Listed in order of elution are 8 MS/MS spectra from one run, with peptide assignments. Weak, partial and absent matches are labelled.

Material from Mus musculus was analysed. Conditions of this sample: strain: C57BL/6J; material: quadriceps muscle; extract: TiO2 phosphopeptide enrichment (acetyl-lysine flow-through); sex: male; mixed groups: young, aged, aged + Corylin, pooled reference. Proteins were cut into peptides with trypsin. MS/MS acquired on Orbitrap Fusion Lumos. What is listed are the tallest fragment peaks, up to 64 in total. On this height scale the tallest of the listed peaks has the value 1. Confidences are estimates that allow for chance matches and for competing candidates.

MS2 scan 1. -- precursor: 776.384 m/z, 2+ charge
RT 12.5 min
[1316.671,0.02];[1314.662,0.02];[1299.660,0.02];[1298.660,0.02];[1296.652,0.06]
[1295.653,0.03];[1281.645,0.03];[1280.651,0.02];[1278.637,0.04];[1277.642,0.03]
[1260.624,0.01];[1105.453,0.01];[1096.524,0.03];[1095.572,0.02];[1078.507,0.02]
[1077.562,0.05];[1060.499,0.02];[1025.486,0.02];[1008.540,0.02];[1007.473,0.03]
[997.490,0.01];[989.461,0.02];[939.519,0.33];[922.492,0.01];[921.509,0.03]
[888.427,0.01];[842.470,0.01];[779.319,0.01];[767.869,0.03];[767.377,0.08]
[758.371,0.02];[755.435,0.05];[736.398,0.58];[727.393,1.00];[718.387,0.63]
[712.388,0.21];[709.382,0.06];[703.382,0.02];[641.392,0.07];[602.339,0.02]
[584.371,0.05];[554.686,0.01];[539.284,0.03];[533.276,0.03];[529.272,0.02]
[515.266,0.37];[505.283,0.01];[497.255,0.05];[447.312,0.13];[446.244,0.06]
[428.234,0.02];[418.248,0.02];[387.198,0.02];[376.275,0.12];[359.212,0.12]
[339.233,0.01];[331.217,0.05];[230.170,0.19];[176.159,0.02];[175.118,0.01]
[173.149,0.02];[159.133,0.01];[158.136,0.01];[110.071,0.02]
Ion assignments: 376.275 [y1 +K[TMT6plex]]; 447.312 [y2 +A]; 584.371 [y3 +H]; 641.392 [y4 +G]; 755.435 [y5 +N]; 842.470 [y6 +S]; 939.519 [y7 +P]; 359.212 [b1 +[TMT6plex]-E]; 446.244 [b2 +S]; 1105.453 [b8]; 921.509 [y7-18]; 922.492 [y7-17]; 1008.540 [y8-98]; 1095.572 [y9-98]; 428.234 [b2-18]; 515.266 [b3-98]; 779.319 [b5-18]; 1007.473 [b8-98]; 1078.507 [b9-98]; 331.217 [a1]; 418.248 [a2]; 727.393 [precursor-98^2]; 767.377 [precursor-18^2]; 767.869 [precursor-17^2]; 110.071 [immonium H]; 230.170 [tag ion]
Top hit: [TMT6plex]-ESS[Phospho]PSNGHAK[TMT6plex]
Probability correct: 99%

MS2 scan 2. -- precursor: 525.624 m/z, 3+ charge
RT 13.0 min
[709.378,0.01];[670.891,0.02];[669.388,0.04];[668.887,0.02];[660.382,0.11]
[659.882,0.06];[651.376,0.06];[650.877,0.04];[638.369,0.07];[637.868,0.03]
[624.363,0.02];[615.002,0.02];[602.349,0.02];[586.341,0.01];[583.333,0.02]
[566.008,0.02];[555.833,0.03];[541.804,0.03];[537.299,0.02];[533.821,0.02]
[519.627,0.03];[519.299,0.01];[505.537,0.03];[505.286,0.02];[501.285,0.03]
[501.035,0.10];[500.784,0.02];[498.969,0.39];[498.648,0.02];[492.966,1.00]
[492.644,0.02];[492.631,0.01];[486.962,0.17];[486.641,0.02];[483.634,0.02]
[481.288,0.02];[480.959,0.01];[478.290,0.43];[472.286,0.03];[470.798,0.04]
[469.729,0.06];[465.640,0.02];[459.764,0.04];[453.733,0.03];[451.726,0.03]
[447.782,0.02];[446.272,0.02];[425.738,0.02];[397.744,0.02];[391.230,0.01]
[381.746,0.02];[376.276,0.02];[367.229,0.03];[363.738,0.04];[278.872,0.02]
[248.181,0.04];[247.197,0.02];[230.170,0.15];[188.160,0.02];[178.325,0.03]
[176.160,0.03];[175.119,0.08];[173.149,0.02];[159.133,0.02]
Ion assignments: 175.119 [y1 +R]; 446.272 [y4 +GTL]; 583.333 [y5 +H]; 470.798 [y6^2 +K[TMT6plex]]; 367.229 [b1 +[TMT6plex]-H]; 555.833 [y8-98^2]; 537.299 [b3-98]; 447.782 [b4-98^2]; 492.966 [precursor-98^3]; 230.170 [tag ion]
Top hit: [TMT6plex]-HTS[Phospho]K[TMT6plex]HGTLR
Probability correct: 55%
Also possible: [TMT6plex]-HT[Phospho]SK[TMT6plex]HGTLR - 45%
Same sequence; the site is what is uncertain.

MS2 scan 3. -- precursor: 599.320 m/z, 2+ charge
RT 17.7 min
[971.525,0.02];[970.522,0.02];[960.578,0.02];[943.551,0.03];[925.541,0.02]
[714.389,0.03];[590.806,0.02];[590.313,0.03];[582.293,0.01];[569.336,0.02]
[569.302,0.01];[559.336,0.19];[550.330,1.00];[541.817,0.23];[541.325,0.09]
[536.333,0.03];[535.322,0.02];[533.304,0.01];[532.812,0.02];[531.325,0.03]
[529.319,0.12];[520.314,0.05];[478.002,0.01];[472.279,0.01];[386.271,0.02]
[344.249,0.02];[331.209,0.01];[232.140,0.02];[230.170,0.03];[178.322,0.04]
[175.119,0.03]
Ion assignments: 175.119 [y1 +R]; 232.140 [y2 +G]; 331.209 [y3 +V]; 531.325 [y5 +SL]; 386.271 [b1 +[TMT6plex]-R]; 714.389 [y7-98]; 569.336 [b3-98]; 925.541 [b7-98]; 550.330 [precursor-98^2]; 590.313 [precursor-18^2]; 590.806 [precursor-17^2]; 230.170 [tag ion]
Top hit: [TMT6plex]-RNS[Phospho]SLVGR
Probability correct: 98%

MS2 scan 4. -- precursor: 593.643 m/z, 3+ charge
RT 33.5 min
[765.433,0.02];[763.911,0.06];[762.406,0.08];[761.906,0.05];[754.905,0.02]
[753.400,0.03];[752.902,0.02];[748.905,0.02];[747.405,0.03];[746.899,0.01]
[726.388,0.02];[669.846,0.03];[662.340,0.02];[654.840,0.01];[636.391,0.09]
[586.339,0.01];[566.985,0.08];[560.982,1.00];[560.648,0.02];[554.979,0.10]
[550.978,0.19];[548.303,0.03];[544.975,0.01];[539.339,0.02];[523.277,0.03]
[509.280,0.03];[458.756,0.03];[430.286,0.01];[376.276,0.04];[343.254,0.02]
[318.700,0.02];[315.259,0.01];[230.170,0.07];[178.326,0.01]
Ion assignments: 376.276 [y1 +K[TMT6plex]]; 539.339 [y2 +Y]; 636.391 [y3 +P]; 318.700 [y3^2]; 765.433 [y4 +E]; 548.303 [y7^2 +SSR]; 343.254 [b1 +[TMT6plex]-L]; 430.286 [b2 +S]; 669.846 [y10-98^2]; 586.339 [b4-98]; 458.756 [b7-98^2]; 523.277 [b8-98^2]; 315.259 [a1]; 560.982 [precursor-98^3]; 230.170 [tag ion]
Top hit: [TMT6plex]-LSSS[Phospho]SSREPYK[TMT6plex]
Probability correct: 45%
Also possible: [TMT6plex]-LSS[Phospho]SSSREPYK[TMT6plex] - 45%
Same sequence; the site is what is uncertain.

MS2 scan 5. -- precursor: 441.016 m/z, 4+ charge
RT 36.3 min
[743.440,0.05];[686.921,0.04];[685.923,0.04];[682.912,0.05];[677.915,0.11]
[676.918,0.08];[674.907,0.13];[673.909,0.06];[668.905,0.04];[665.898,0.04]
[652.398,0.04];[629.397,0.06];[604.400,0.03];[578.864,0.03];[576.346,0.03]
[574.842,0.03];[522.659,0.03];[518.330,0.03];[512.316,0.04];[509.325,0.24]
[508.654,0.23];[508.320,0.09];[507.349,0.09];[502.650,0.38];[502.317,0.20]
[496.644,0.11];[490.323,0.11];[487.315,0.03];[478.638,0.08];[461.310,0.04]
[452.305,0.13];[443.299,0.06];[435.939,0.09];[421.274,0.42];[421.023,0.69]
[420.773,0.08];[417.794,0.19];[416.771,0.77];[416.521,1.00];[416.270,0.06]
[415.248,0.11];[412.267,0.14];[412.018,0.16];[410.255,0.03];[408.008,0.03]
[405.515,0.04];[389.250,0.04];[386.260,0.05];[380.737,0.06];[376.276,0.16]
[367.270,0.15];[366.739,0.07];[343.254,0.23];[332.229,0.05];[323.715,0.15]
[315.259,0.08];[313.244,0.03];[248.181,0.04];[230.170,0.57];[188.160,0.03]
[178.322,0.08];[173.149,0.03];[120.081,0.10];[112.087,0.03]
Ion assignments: 376.276 [y1 +K[TMT6plex]]; 367.270 [y2^2 +K[TMT6plex]]; 417.794 [y3^2 +T]; 343.254 [b1 +[TMT6plex]-I]; 490.323 [b2 +F]; 323.715 [b3^2 +R]; 380.737 [b4^2 +N]; 452.305 [y4-98^2]; 509.325 [y5-98^2]; 629.397 [b3-17]; 743.440 [b4-17]; 415.248 [b5-98^2]; 315.259 [a1]; 416.521 [precursor-98^4]; 112.087 [immonium R-17]; 120.081 [immonium F]; 230.170 [tag ion]; 416.771 [precursor-98^4 M+1]
Top hit: [TMT6plex]-IFRNS[Phospho]TK[TMT6plex]K[TMT6plex]
Probability correct: 95%

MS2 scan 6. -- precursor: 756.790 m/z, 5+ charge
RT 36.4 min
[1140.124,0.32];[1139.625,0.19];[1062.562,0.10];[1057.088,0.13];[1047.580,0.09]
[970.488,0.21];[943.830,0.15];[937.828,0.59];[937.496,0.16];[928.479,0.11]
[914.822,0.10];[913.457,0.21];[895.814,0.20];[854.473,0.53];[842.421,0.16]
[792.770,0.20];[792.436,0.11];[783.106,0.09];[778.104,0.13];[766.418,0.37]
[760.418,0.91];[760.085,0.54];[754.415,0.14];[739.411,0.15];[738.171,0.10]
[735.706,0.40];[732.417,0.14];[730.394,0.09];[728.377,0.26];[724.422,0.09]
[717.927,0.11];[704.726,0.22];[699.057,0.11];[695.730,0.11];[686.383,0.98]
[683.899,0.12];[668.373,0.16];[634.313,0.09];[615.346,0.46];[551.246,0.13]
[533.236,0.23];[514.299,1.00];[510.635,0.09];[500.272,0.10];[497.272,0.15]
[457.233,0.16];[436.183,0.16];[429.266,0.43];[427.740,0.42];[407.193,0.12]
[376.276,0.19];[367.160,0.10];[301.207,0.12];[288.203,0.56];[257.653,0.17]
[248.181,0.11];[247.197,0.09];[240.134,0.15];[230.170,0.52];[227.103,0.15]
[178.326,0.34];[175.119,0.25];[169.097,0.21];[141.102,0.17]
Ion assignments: 175.119 [y1 +R]; 288.203 [y2 +I]; 514.299 [y4 +PE]; 257.653 [y4^2]; 615.346 [y5 +T]; 686.383 [y6 +A]; 854.473 [y8 +PA]; 427.740 [y8^2]; 301.207 [b1 +[TMT6plex]-A]; 429.266 [b2 +Q]; 728.377 [b5 +PSD]; 842.421 [b6 +N]; 913.457 [b7 +A]; 497.272 [y4-17]; 668.373 [y6-18]; 739.411 [y7-18]; 1047.580 [b14-98^2]; 1139.625 [b16-98^2]; 141.102 [internal-AP-28]; 169.097 [internal-AP]; 227.103 [internal-PE]; 240.134 [internal-PAA]; 367.160 [internal-PPDG]; 407.193 [internal-PPPD]; 551.246 [internal-PPPDGS]; 230.170 [tag ion]; 1140.124 [b16-98^2 M+1]
Top hit: [TMT6plex]-AQPSDNAPEK[TMT6plex]GNK[TMT6plex]S[Phospho]PSPPPDGSPAATPEIR
Probability correct: 60%
Also possible: [TMT6plex]-AQPSDNAPEK[TMT6plex]GNK[TMT6plex]SPS[Phospho]PPPDGSPAATPEIR - 15%; [TMT6plex]-AQPSDNAPEK[TMT6plex]GNK[TMT6plex]SPSPPPDGS[Phospho]PAATPEIR - 15%
Same sequence; the site is what is uncertain.

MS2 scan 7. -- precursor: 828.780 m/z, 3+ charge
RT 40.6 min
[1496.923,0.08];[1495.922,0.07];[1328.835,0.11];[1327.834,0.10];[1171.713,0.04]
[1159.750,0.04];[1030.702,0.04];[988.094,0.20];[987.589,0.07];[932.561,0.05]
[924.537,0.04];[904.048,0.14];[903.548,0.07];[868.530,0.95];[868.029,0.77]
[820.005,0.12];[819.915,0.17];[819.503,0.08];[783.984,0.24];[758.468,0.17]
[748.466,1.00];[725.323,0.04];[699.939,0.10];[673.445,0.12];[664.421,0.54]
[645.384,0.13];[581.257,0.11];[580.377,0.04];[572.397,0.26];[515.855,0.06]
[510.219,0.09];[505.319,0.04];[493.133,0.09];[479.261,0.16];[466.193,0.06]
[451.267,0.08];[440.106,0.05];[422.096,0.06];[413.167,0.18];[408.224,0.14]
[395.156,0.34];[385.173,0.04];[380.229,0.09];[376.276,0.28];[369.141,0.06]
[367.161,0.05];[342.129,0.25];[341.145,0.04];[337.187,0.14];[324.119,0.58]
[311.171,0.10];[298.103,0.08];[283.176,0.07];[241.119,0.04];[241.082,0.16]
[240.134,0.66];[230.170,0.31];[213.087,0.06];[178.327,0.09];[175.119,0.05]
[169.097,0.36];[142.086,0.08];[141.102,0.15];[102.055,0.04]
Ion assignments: 376.276 [y1 +K[TMT6plex]]; 572.397 [y3 +PV]; 673.445 [y4 +T]; 1030.702 [y5 +K[TMT6plex]]; 515.855 [y5^2]; 1159.750 [y6 +E]; 580.377 [y6^2]; 1327.834 [y8 +PA]; 664.421 [y8^2]; 699.939 [y9^2 +A]; 1495.922 [y10 +P]; 748.466 [y10^2]; 783.984 [y11^2 +A]; 819.503 [y12^2 +A]; 868.029 [y13^2 +P]; 903.548 [y14^2 +A]; 987.589 [y16^2 +PA]; 440.106 [b3 +[Acetyl]-S[Phospho]ET]; 241.082 [b2-98]; 342.129 [b3-98]; 422.096 [b3-18]; 413.167 [b4-98]; 493.133 [b4-18]; 510.219 [b5-98]; 581.257 [b6-98]; 141.102 [internal-AP-28]; 169.097 [internal-AP]; 240.134 [internal-APA]; 311.171 [internal-APAA]; 337.187 [internal-PAAP]; 408.224 [internal-PAAPA]; 479.261 [internal-PAAPAA]; 102.055 [immonium E]; 230.170 [tag ion]; 820.005 [y12^2 M+1]; 868.530 [y13^2 M+1]; 904.048 [y14^2 M+1]; 1328.835 [y8 M+1]; 1496.923 [y10 M+1]
Top hit: [Acetyl]-S[Phospho]ETAPAAPAAPAPAEK[TMT6plex]TPVK[TMT6plex]
Probability correct: 95%

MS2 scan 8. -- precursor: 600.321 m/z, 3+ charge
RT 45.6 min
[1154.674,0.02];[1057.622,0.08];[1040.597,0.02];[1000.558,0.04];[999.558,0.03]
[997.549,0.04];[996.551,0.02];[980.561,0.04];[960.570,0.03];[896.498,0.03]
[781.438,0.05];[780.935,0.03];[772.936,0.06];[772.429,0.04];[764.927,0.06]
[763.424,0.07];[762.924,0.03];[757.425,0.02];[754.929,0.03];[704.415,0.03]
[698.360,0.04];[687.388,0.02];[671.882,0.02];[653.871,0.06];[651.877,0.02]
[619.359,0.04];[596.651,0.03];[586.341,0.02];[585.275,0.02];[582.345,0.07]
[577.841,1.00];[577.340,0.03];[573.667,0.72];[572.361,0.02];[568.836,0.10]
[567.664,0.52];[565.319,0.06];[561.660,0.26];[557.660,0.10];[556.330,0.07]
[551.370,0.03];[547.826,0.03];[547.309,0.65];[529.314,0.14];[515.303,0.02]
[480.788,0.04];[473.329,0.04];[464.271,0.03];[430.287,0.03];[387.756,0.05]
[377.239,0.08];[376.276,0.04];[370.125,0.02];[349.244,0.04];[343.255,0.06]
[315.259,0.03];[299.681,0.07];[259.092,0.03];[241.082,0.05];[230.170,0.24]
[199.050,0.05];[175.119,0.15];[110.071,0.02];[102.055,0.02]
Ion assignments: 175.119 [y1 +R]; 387.756 [y4^2 +K[TMT6plex]LE]; 960.570 [y6 +GE]; 480.788 [y6^2]; 1057.622 [y7 +P]; 529.314 [y7^2]; 1154.674 [y8 +P]; 577.841 [y8^2]; 377.239 [b1 +[TMT6plex]-F]; 464.271 [b2 +S]; 1040.597 [y7-17]; 568.836 [y8-18^2]; 619.359 [y9-98^2]; 547.309 [b3-98]; 349.244 [a1]; 567.664 [precursor-98^3]; 102.055 [immonium E]; 230.170 [tag ion]
Top hit: [TMT6plex]-FST[Phospho]PPGEK[TMT6plex]LER
Probability correct: 99%